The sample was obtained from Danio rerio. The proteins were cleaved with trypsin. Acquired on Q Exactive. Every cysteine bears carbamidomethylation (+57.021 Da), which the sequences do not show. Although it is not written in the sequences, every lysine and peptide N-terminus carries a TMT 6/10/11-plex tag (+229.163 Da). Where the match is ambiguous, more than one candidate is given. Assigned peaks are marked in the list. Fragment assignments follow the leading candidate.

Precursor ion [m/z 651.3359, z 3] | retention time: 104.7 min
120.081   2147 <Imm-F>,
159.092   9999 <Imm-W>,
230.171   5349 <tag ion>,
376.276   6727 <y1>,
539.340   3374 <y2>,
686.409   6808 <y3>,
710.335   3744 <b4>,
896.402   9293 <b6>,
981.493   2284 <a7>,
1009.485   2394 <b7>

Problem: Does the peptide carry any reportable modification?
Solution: Nope.

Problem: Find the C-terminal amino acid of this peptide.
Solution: That is lysine (K).

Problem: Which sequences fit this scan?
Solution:
#1 MYGEEGLWAFYK, secure, 99%

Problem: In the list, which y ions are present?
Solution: y1, y2 and y3.